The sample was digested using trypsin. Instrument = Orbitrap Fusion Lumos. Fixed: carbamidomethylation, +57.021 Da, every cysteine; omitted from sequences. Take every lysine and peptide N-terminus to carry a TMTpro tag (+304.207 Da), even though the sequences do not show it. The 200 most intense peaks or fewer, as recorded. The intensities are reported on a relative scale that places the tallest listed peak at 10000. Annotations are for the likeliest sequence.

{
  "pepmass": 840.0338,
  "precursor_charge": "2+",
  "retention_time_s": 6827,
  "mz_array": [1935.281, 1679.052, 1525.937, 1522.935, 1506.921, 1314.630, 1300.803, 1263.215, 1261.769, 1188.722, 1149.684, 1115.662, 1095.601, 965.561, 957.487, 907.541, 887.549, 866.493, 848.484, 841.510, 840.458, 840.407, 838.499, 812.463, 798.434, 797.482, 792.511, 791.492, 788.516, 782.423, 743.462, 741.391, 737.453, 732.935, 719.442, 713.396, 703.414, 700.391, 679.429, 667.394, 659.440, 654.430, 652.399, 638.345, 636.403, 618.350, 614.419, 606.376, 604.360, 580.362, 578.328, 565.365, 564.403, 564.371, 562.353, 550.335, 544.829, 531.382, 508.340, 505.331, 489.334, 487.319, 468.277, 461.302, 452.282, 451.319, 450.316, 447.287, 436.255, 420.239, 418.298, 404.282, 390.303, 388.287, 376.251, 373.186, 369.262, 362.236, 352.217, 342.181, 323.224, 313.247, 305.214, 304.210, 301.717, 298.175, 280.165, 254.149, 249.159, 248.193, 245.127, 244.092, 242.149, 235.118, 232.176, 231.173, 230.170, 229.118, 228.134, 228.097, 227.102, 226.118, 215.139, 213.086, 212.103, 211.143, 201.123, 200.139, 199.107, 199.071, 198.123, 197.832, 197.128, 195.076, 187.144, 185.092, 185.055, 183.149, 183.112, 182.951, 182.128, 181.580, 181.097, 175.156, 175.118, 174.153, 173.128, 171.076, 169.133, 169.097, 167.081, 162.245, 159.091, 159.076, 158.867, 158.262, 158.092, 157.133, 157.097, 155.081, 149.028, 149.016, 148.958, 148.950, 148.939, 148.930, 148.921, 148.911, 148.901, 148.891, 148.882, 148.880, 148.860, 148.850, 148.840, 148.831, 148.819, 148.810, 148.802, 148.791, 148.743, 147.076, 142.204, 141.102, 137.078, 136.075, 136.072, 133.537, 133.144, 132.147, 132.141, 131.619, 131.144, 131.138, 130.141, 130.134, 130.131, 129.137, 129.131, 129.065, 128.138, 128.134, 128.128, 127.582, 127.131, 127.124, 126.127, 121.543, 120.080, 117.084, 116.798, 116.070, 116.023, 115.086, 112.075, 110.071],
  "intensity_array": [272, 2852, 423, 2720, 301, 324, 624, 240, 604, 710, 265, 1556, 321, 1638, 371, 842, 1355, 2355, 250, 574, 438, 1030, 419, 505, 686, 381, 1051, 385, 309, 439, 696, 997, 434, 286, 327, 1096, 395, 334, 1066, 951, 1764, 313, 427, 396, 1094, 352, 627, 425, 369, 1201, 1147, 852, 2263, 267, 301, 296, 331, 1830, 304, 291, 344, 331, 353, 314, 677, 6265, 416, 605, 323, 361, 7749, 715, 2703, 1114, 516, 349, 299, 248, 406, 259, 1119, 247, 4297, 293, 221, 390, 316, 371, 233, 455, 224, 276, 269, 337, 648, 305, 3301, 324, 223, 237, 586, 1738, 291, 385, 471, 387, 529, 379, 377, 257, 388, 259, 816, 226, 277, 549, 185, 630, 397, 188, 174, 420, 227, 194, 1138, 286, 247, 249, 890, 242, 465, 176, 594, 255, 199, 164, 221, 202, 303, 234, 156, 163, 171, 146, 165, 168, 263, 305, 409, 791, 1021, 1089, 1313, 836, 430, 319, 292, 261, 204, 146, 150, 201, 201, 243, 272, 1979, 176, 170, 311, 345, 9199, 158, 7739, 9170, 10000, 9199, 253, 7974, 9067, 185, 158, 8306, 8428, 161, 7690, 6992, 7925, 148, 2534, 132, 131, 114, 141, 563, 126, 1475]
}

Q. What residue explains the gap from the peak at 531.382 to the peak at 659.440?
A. Gap of 128.058 observed, consistent with residue mass 128.059 for glutamine (Q).

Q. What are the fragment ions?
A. 451.319 is y1 +K; 564.403 is y2 +L; 679.429 is y3 +D; 792.511 is y4 +L; 907.541 is y5 +D; 1261.769 is y8 +IQL; 418.298 is b1 +I; 531.382 is b2 +I; 659.440 is b3 +Q; 887.549 is b5 +LD; 1115.662 is b7 +LD; 390.303 is a1; 1679.052 is precursor; 305.214 is tag ion; 126.127 is reporter; 127.124 is reporter; 127.131 is reporter; 128.128 is reporter; 128.134 is reporter; 128.138 is reporter; 129.131 is reporter; 129.137 is reporter; 130.131 is reporter; 130.134 is reporter; 130.141 is reporter; 131.138 is reporter; 131.144 is reporter; 132.141 is reporter; 132.147 is reporter; 133.144 is reporter

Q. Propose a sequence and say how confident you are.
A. IIQLDLDLK, 0.99